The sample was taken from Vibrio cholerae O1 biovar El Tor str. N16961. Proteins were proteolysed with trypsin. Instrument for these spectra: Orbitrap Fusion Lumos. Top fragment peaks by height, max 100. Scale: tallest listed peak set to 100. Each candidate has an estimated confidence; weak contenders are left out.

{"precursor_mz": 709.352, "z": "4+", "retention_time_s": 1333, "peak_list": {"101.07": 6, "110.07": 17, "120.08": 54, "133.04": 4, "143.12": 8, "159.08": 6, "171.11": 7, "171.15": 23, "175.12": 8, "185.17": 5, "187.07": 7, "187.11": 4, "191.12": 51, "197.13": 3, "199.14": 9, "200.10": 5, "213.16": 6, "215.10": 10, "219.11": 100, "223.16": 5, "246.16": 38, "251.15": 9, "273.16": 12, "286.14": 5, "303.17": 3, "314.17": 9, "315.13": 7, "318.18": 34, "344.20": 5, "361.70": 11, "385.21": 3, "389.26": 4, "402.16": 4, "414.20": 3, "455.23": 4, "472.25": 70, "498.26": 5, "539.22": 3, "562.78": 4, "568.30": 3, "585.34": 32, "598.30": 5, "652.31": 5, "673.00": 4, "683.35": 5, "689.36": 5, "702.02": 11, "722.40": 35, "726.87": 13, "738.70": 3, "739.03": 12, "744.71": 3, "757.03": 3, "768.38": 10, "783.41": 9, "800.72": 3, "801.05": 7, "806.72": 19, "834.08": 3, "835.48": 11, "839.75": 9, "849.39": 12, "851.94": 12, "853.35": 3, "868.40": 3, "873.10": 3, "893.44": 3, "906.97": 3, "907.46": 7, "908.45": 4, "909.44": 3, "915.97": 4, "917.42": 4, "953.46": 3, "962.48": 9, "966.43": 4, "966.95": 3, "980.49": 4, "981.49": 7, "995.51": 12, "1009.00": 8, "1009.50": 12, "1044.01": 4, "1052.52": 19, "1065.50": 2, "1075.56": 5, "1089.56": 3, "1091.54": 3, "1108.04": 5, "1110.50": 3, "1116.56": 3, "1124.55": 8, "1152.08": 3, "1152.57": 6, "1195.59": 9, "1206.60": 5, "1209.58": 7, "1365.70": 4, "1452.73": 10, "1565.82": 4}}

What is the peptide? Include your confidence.
FAVVDAQSGEQHLSGLAEC(cam)LHLPEAR (confidence 99%)

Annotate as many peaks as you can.
b2 219.11
y4 472.25
imm(F) 120.08
a2 191.12
y2 246.16
y6 722.40
b3 318.18
y5 585.34
int(VV-CO) 171.15
y19++ 1052.52
y22+++ 806.72
imm(H) 110.07
y13++ 726.87
y18++ 13C 1009.50
y15++ 851.94
y8 995.51
y6++ 361.70
y7 835.48
y19+++ 702.02
y21+++ 768.38
y13 1452.73
int(VD) 215.10
int(VVD) 314.17
y10 1195.59
y23+++ 839.75
int(HL) 251.15
y14++ 783.41
int(VV) 199.14
y18++ 1009.00
y1 175.12
y9 1124.55
int(AV-CO) 143.12
y22++ 1209.58
int(DAQ) 315.13
int(DA) 187.07
int(AV) 171.11
y16-NH3++ 907.46
int(DA-CO) 159.08
imm(Q) 101.07
y10++ 598.30
y20-NH3++ 1108.04
int(VDA) 286.14
int(AQ) 200.10
int(HL-CO) 223.16
y8++ 498.26
y12++ 683.35
y16++ 915.97
y12 1365.70
int(DAQS) 402.16
y19-NH3++ 1044.01
y18+++ 673.00
int(VD-CO) 187.11
imm(C(cam)) 133.04
y14 1565.82
y9++ 562.78
y17++ 980.49
y4-NH3 455.23
int(AVVD) 385.21
int(VDAQ) 414.20
y15+++ 568.30
y20+++ 744.71
y20++ 1116.56
y16-H2O++ 906.97
Likely co-fragmented peptide: LVMLLC(cam)GTENIR, charge 2, m/z 709.88; its peaks: b2 213.16, b3 344.20, y6 689.36, y7 849.39, y8 962.48, y9 1075.56, y10 1206.60